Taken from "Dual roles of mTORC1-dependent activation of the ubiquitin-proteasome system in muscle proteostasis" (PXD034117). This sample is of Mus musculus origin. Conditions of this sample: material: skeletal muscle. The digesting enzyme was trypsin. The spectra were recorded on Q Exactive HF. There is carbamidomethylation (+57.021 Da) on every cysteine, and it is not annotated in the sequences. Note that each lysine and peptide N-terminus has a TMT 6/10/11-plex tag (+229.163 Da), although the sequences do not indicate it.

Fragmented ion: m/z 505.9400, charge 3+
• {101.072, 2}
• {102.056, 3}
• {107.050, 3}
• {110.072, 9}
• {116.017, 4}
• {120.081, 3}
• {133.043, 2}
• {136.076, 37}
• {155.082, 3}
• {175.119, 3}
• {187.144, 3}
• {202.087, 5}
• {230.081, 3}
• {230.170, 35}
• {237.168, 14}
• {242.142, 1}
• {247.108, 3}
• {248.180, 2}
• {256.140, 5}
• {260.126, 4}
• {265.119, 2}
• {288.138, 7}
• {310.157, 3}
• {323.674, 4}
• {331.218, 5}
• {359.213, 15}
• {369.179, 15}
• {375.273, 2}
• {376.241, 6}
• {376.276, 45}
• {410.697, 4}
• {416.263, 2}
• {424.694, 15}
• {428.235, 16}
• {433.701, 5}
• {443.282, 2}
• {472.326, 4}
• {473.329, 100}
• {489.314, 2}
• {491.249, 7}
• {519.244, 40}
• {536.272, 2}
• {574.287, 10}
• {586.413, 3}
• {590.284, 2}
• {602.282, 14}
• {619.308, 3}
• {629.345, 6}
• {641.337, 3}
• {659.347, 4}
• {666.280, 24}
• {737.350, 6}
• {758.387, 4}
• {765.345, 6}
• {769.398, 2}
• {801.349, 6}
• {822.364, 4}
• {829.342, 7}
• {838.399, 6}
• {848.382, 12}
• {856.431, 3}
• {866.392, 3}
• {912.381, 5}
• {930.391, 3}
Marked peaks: y1 +K at 376.276, y2 +P at 473.329, y2^2+ at 237.168, y3 +I at 586.413, b1 +E at 359.213, b2 +C at 519.244, b3 +M[Oxidation] at 666.280, b4 +Y at 829.342, b5 +T at 930.391, b3-CH4SO at 602.282, b4-CH4SO at 765.345, b5-CH4SO at 866.392, b5-H2O at 912.381, a1 at 331.218, a2 at 491.249, a4 at 801.349, int. YT-H2O at 247.108, int. YT at 265.119, imm. E at 102.056, imm. C(cam) at 133.043, imm. Y at 136.076, intact tag at 230.170
Proposed peptides:
- ECM[Oxidation]YTIPK, very high, 99%
Molecular formula: C61[13C]8H112N12[15N]2O19S2; Theoretical neutral mass: 1514.7879 Da; Error: +6.8 ppm; Backbone bonds with an ion: 7 of 7; Source protein: Titin (Ttn, A2ASS6); Location: 18062-18069; Taxon: Mus musculus; Observed mass: 1514.798 Da